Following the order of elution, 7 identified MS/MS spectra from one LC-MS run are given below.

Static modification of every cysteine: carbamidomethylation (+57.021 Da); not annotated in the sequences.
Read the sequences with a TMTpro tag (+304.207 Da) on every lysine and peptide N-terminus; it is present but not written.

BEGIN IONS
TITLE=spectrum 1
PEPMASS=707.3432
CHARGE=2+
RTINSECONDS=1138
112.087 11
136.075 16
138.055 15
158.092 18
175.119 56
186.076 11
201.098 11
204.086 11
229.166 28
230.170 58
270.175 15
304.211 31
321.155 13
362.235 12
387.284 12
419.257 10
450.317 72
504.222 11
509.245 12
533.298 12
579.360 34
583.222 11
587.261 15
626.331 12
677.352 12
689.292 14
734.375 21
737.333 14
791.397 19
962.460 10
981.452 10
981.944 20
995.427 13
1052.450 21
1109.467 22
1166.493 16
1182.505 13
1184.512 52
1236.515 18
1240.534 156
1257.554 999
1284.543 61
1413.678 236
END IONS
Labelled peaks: 175.119 -> y1 +R | 509.245 -> y4 +GNY | 737.333 -> y8 | 995.427 -> y12 | 1052.450 -> y13 +G | 362.235 -> b1 +G | 419.257 -> b2 +G | 533.298 -> b4 +GG | 677.352 -> b6 +GS | 734.375 -> b7 +G | 791.397 -> b8 +G | 962.460 -> b11 +GGG | 158.092 -> y1-NH3 | 321.155 -> y2-NH3 | 1413.678 -> parent | 112.087 -> imm. R-NH3 | 136.075 -> imm. Y
Leading candidate: GGGGGSGGGGGNYR
Chance of being right: 90%
Calculated monoisotopic mass: 1412.6717 Da; Precursor mass error: +0.1 ppm; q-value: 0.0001

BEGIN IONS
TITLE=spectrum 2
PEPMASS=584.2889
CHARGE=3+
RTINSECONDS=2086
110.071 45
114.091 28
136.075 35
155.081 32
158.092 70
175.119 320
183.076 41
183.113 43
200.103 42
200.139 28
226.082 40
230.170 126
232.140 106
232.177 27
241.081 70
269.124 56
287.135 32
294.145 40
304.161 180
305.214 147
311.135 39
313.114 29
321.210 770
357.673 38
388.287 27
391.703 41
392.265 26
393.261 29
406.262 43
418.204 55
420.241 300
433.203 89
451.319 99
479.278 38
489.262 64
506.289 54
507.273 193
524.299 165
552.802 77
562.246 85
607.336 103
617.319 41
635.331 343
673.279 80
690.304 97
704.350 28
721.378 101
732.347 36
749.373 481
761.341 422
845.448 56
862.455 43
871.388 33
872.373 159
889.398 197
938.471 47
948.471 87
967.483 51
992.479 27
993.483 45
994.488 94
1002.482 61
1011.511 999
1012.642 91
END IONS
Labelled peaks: 175.119 -> y1 +R | 304.161 -> y2 +E | 433.203 -> y3 +E | 562.246 -> y4 +E | 690.304 -> y5 +Q | 761.341 -> y6 +A | 889.398 -> y7 +Q | 1002.482 -> y8 +L | 420.241 -> b1 +D | 507.273 -> b2 +S | 635.331 -> b3 +Q | 749.373 -> b4 +N | 862.455 -> b5 +L | 158.092 -> y1-NH3 | 287.135 -> y2-NH3 | 673.279 -> y5-NH3 | 871.388 -> y7-H2O | 872.373 -> y7-NH3 | 489.262 -> b2-H2O | 617.319 -> b3-H2O | 732.347 -> b4-NH3 | 479.278 -> a2 | 607.336 -> a3 | 721.378 -> a4 | 200.103 -> internal-QA | 305.214 -> cleaved tag
Leading candidate: DSQNLQAQEEER
Chance of being right: 99%
Calculated monoisotopic mass: 1749.8454 Da; Precursor mass error: -0.3 ppm; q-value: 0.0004

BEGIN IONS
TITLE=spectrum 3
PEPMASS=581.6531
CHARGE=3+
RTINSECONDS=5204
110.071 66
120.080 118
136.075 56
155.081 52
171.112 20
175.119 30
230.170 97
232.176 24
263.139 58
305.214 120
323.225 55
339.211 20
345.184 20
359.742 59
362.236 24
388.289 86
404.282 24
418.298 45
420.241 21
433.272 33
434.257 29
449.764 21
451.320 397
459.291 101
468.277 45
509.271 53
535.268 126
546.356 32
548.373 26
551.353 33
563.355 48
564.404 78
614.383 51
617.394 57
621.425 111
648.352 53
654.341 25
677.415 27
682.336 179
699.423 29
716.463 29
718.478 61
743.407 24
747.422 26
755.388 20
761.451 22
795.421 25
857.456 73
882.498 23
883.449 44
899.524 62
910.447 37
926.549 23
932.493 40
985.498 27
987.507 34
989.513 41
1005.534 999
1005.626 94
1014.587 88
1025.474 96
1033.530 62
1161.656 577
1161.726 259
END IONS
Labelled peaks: 451.320 -> y1 +K | 564.404 -> y2 +L | 621.425 -> y3 +G | 718.478 -> y4 +P | 359.742 -> y4(2+) | 420.241 -> b1 +D | 535.268 -> b2 +D | 682.336 -> b3 +F | 795.421 -> b4 +I | 910.447 -> b5 +D | 1025.474 -> b6 +D | 654.341 -> a3 | 120.080 -> imm. F | 305.214 -> cleaved tag
Leading candidate: DDFIDDPGLK
Chance of being right: 99%
Calculated monoisotopic mass: 1741.9384 Da; Precursor mass error: -0.5 ppm; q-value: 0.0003

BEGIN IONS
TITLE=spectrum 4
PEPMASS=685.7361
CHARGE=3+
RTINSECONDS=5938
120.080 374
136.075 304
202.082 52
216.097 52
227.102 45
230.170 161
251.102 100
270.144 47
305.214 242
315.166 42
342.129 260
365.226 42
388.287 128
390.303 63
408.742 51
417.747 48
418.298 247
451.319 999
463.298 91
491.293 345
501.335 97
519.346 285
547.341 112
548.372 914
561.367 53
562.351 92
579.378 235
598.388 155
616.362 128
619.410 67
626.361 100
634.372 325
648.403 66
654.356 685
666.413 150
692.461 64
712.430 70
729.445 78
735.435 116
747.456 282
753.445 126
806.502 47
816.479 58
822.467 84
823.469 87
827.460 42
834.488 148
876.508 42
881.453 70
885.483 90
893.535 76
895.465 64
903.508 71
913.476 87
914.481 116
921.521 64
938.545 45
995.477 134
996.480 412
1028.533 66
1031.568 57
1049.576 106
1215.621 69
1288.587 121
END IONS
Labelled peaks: 451.319 -> y1 +K | 579.378 -> y2 +Q | 692.461 -> y3 +L | 806.502 -> y4 +N | 893.535 -> y5 +S | 418.298 -> b1 +I | 547.341 -> b2 +E | 634.372 -> b3 +S | 747.456 -> b4 +L | 834.488 -> b5 +S | 921.521 -> b6 +S | 1049.576 -> b7 +Q | 561.367 -> y2-H2O | 562.351 -> y2-NH3 | 876.508 -> y5-NH3 | 616.362 -> b3-H2O | 729.445 -> b4-H2O | 816.479 -> b5-H2O | 903.508 -> b6-H2O | 1031.568 -> b7-H2O | 390.303 -> a1 | 519.346 -> a2 | 315.166 -> internal-LSN | 305.214 -> cleaved tag
Leading candidate: IESLSSQLSNLQK
Chance of being right: 99%
Calculated monoisotopic mass: 2054.1869 Da; Precursor mass error: -0.2 ppm; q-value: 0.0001

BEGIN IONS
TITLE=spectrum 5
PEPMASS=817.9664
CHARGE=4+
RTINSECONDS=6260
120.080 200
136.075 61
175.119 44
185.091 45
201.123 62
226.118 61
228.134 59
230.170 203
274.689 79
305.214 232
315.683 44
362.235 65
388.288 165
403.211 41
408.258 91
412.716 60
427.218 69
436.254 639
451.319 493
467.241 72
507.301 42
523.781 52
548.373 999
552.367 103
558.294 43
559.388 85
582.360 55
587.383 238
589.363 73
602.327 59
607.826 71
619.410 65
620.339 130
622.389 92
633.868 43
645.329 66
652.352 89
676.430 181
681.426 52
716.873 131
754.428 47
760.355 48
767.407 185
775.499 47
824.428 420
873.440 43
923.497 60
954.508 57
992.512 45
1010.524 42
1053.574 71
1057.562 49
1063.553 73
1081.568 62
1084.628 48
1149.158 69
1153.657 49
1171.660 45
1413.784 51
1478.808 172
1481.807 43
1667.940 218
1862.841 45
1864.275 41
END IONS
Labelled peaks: 451.319 -> y1 +K | 548.373 -> y2 +P | 274.689 -> y2(2+) | 619.410 -> y3 +A | 676.430 -> y4 +G | 775.499 -> y5 +V | 436.254 -> b1 +M | 620.339 -> b3 +PS | 767.407 -> b4 +F | 824.428 -> b5 +G | 923.497 -> b6 +V | 1010.524 -> b7 +S | 1081.568 -> b8 +A | 1667.940 -> b11 +PGK | 602.327 -> b3-H2O | 992.512 -> b7-H2O | 1063.553 -> b8-H2O | 408.258 -> a1 | 1053.574 -> a8 | 185.091 -> internal-PS | 201.123 -> internal-SL | 226.118 -> internal-APG | 228.134 -> internal-VGA | 427.218 -> internal-PSLE | 587.383 -> internal-PGK | 120.080 -> imm. F | 305.214 -> cleaved tag
Leading candidate: MPSFGVSAPGKPSLEASLEVGAPK
Chance of being right: 99%
Calculated monoisotopic mass: 3267.8359 Da; Precursor mass error: +0.2 ppm; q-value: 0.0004

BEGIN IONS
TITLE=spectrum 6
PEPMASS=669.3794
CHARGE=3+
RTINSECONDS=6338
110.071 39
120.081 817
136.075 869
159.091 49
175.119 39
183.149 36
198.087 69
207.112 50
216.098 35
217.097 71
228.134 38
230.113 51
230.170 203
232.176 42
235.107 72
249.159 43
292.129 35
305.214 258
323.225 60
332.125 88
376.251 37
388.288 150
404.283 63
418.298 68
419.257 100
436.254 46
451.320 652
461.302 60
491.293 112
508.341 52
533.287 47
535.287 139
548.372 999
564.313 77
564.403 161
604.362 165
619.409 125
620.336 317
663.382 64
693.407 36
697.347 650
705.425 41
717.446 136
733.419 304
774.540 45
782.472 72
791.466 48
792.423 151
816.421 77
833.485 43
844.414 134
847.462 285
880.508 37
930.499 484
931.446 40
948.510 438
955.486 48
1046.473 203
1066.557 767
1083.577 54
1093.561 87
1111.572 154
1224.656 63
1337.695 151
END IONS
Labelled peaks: 451.320 -> y1 +K | 548.372 -> y2 +P | 619.409 -> y3 +A | 782.472 -> y4 +Y | 491.293 -> b1 +W | 620.336 -> b2 +E | 733.419 -> b3 +L | 847.462 -> b4 +N | 948.510 -> b5 +T | 1111.572 -> b6 +Y | 1224.656 -> b7 +L | 930.499 -> b5-H2O | 1093.561 -> b6-H2O | 705.425 -> a3 | 1083.577 -> a6 | 663.382 -> parent-H2O(3+) | 198.087 -> internal-NT-H2O | 207.112 -> internal-YA-CO | 216.098 -> internal-NT | 228.134 -> internal-LN | 235.107 -> internal-YA | 136.075 -> imm. Y | 159.091 -> imm. W | 305.214 -> cleaved tag
Leading candidate: WELNTYLYAPK
Chance of being right: 99%
Calculated monoisotopic mass: 2005.1170 Da; Precursor mass error: -0.3 ppm; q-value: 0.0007

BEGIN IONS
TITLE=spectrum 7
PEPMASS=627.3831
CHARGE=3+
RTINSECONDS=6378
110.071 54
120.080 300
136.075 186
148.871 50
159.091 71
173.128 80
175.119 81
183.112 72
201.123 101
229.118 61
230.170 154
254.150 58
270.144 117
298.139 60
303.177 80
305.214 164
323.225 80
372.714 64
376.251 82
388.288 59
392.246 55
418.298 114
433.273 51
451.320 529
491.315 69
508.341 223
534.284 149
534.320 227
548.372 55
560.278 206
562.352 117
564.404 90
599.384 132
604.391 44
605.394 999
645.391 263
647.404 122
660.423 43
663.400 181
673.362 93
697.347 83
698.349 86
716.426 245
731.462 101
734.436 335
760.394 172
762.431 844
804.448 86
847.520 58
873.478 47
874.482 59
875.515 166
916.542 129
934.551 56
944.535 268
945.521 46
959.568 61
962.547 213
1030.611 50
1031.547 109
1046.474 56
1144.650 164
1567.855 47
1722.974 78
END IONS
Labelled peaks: 451.320 -> y1 +K | 508.341 -> y2 +G | 605.394 -> y3 +P | 376.251 -> b1 +A | 433.273 -> b2 +G | 534.320 -> b3 +T | 647.404 -> b4 +L | 762.431 -> b5 +D | 875.515 -> b6 +L | 962.547 -> b7 +S | 491.315 -> y2-NH3 | 944.535 -> b7-H2O | 1144.650 -> b9-H2O | 734.436 -> a5 | 847.520 -> a6 | 934.551 -> a7 | 173.128 -> internal-LS-CO | 183.112 -> internal-LS-H2O | 201.123 -> internal-LS | 229.118 -> internal-LD | 305.214 -> cleaved tag
Leading candidate: AGTLDLSLSLPGK
Chance of being right: 99%
Calculated monoisotopic mass: 1879.1276 Da; Precursor mass error: -0.0 ppm; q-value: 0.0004

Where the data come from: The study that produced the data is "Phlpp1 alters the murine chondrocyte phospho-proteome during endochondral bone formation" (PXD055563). The specimen is from Mus musculus. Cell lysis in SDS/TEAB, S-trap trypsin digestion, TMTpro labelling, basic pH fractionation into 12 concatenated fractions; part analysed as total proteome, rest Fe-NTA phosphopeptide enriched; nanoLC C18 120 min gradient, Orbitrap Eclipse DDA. Experimental condition: material: chondrocytes; extract: total protein (unenriched); fraction: 04. Protein digestion was performed with trypsin.